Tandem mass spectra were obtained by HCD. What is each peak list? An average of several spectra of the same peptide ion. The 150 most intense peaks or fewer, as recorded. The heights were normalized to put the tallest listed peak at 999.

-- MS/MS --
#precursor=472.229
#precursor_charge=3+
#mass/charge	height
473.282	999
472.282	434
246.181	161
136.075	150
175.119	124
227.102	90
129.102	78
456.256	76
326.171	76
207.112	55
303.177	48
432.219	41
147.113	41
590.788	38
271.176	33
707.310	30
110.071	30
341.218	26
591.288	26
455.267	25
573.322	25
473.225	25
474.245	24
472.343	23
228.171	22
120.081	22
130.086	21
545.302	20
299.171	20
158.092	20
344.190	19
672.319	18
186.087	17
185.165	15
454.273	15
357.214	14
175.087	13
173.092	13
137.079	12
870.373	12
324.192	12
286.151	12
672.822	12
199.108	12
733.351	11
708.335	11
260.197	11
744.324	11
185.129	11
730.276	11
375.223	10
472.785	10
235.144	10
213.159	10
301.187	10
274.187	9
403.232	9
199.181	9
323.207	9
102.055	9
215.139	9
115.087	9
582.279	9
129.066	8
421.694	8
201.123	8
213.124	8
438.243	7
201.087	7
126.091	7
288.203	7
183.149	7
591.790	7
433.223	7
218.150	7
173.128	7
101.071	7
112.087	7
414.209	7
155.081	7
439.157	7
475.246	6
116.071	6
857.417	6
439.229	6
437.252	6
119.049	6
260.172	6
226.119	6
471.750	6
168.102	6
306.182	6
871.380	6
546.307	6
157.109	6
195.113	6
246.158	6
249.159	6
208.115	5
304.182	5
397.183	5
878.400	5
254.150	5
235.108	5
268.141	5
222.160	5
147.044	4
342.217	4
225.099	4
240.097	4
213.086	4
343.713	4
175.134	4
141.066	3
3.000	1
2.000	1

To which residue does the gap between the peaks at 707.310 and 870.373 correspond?
Gap of 163.063 observed, consistent with residue mass 163.063 for tyrosine (Y).

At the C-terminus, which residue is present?
It is arginine (R).

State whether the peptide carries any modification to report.
No, nothing to report.

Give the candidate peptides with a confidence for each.
AYNRSDYLEQR
Estimated probability: 0.99

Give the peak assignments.
Imm-Q: 101.07
Imm-E: 102.06
Imm-R-17: 112.09
Imm-Y: 136.08
Imm-Y M+1: 137.08
y1-18: 157.11
y1-17: 158.09
y1: 175.12
a2: 207.11
a2 M+1: 208.12
b2: 235.11
y2-17: 286.15
y2: 303.18
y2 M+1: 304.18
y3-18: 414.21
y3: 432.22
y3 M+1: 433.22
y4: 545.30
y4 M+1: 546.31
y9-17(2+): 582.28
y9(2+): 590.79
y9(2+) M+1: 591.29
y9(2+) M+2: 591.79
y10(2+): 672.32
y10(2+) M+1: 672.82
b6: 707.31
b7: 870.37
b7 M+1: 871.38

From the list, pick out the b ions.
b2, b6 and b7.

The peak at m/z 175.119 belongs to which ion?
m/z 175.119 is due to y1, that is, the last residue (R), charge 1+.

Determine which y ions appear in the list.
y1, y2, y3, y4, y9 and y10.

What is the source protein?
Prophage integrase IntA (intA, P32053), residues 372 to 382.